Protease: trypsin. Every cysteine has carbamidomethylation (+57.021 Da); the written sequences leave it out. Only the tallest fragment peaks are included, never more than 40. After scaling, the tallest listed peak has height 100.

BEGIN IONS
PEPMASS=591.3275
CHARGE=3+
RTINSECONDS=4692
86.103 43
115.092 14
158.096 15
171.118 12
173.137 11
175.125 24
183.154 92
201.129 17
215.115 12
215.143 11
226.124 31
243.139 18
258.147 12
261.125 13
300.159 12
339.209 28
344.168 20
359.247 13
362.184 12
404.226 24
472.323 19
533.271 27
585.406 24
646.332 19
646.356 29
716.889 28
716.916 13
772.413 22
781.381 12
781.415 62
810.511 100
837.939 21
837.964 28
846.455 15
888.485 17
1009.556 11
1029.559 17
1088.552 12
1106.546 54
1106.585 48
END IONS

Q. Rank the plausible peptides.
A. PIEGLRPYTVLETAGR [secure, 99%]

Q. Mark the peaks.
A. a2 at 183.154, y14 2+ at 781.415, y10 at 1106.585, y6 at 646.356, y15 2+ at 837.964, y13 2+ at 716.889, y5 at 533.271, y1 at 175.125, y4 at 404.226, y14-H2O 2+ at 772.413, internal IE at 243.139, y8 at 846.455, y1-NH3 at 158.096, internal PY at 261.125, y10-H2O at 1088.552, internal IEG at 300.159, y2-NH3 at 215.115, internal IE-CO at 215.143, y9 at 1009.556

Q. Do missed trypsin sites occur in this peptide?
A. No.